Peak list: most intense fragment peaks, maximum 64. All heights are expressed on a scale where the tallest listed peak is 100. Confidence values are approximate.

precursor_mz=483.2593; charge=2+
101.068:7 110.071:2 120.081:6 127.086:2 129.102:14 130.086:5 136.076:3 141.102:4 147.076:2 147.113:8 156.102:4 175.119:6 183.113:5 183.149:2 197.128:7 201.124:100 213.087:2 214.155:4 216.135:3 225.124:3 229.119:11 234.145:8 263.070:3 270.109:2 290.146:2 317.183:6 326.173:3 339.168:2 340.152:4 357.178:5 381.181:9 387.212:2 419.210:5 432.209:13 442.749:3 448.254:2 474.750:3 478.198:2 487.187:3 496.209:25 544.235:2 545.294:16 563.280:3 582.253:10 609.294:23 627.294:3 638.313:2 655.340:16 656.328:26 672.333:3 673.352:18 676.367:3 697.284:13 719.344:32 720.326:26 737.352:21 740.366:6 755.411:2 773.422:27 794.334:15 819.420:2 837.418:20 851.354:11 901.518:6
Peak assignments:
imm(F): 120.081
y1-H2O+: 129.102
y1-NH3+: 130.086
y1+: 147.113
y7-CH4SO++: 387.212
y7++: 419.210
y4-CH4SO+: 448.254
precursor-NH3++: 474.750
y5-CH4SO+: 563.280
b6+: 672.333
y6-CH4SO+: 676.367
y6+: 740.366
b7-CH4SO+: 755.411
y7-CH4SO+: 773.422
b7+: 819.420
y7+: 837.418
First choice: KPLDM(+15.99)AFK
Confidence: fairly high
Not ruled out: none close
Mods: oxidation on M5 | Elemental formula: C44H72N10O12S | Calculated monoisotopic mass: 964.5052 Da | Intensity explained: 18% | Cleavages seen: 4 of 7 | Order not shown by the fragments: L3-A6
Probably mixed in: DIQIDM(+15.99)SK/2 at m/z 483.23, with b2+ 229.119, y2+ 234.145, b3+ 357.178, y3+ 381.181, y4+ 496.209, y5+ 609.294, y6+ 737.352

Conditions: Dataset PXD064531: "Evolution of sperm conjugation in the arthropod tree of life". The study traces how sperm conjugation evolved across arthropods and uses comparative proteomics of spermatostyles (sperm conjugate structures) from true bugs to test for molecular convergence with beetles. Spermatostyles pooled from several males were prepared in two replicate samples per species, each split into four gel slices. Conditions of this sample: organism: Cuerna striata; material: spermatostyles (pooled from several males); extract: SDS-PAGE gel slice, in-gel tryptic digest; fraction: gel slice 3. Proteins were proteolysed with trypsin. Data were collected on Orbitrap Fusion Lumos.